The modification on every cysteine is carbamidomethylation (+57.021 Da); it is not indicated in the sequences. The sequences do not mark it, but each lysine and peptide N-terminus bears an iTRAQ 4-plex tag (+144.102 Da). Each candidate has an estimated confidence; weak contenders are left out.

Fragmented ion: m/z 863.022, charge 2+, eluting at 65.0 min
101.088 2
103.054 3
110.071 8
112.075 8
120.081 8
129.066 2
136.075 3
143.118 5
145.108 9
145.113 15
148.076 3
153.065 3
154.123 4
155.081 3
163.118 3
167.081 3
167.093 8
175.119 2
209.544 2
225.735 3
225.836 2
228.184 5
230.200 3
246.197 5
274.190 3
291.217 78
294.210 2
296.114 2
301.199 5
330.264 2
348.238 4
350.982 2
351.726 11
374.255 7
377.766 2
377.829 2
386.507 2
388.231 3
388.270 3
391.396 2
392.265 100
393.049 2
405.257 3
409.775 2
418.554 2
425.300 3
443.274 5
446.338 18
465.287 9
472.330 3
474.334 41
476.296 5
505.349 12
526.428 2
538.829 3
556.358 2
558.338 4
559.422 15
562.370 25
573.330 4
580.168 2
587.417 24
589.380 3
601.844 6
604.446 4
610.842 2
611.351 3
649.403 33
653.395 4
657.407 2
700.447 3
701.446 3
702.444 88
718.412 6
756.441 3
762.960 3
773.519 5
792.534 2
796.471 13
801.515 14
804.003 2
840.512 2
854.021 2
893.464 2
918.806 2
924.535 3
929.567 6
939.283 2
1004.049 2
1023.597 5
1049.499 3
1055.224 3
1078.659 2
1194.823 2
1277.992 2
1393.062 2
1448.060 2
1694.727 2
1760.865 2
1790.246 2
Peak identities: y1 = 291.217, y2 = 392.265, y3 = 505.349, y4 = 562.370, y5 = 649.403, y6 = 796.471, y7 = 924.535, y8 = 1023.597, b2 = 474.334, b3 = 587.417, b4 = 702.444, b5 = 801.515, b6 = 929.567, b6^2 = 465.287, b7^2 = 538.829, b9^2 = 610.842, y1-17 = 274.190, y2-18 = 374.255, b8-18^2 = 573.330, b9-18^2 = 601.844, a2 = 446.338, a3 = 559.422, a5 = 773.519, precursor-18^2 = 854.021, imm F = 120.081
Matches:
1) GKLDVQFSGLTK: almost certain
Calculated monoisotopic mass: 1724.0198 Da | Intensity explained: 67% | Cleavages seen: 10 of 11 | From protein: Filamin-A (FLNA, P21333) | Location: 905-916

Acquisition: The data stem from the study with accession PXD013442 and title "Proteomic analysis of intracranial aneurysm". The biological source of the sample is Homo sapiens. Enzymatic digestion was performed using trypsin. Acquisition: HCD on LTQ Orbitrap.